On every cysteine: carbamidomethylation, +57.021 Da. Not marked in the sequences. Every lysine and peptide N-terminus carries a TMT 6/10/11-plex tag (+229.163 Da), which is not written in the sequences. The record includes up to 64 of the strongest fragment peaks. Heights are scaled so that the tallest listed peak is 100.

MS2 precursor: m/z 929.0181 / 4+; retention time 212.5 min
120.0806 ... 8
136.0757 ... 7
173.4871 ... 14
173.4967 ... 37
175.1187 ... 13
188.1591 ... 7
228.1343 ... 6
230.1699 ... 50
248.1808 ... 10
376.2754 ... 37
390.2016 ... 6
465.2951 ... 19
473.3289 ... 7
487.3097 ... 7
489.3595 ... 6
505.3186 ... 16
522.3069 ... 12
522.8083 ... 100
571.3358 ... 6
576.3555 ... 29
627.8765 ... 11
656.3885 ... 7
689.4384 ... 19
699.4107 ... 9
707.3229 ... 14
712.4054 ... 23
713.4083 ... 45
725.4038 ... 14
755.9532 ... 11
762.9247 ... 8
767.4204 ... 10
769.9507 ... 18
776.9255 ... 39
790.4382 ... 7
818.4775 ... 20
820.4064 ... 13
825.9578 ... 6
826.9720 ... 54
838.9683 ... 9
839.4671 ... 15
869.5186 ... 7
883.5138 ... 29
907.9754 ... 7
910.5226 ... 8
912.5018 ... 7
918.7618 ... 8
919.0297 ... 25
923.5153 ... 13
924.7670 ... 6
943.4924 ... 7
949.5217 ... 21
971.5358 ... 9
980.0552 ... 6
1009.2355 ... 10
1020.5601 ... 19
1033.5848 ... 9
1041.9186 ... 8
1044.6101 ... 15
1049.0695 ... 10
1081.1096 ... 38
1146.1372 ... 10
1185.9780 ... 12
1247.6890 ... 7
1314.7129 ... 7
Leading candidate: CSTELFVKEPPVLITRPLEDQLVMVGQR, 90%
Modifications: only the fixed ones
Formula: C160[13C]8H280N40[15N]2O47S2
Monoisotopic mass: 3712.0462 Da
Matched intensity: 23%
Bonds covered: 9 of 27
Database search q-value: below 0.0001
Interpreted peaks: 120.08: imm. F, 175.12: y1, 230.17: whole tag, 390.20: b1, 707.32: b4, 712.41: b8(2+), 776.93: b9(2+), 820.41: b5, 923.52: b12(2+), 924.77: precursor-NH3(4+), 971.54: b13-NH3(2+), 980.06: b13(2+), 1041.92: b23(3+), 1081.11: y19(2+)
Probable second peptide in the scan: LNKDDPIGNINLAMEIAEK [z=3] - 376.28: y1, 505.32: y2, 576.36: y3, 689.44: y4, 818.48: y5, 949.52: y6, 1020.56: y7, 1044.61: b5, 1247.69: y9

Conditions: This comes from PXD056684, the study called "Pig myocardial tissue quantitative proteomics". Sample origin: Sus scrofa domesticus. The sample: strain: Large White; material: myocardial tissue. The proteins were cleaved with trypsin. Instrument = Orbitrap Fusion; fragmentation = HCD.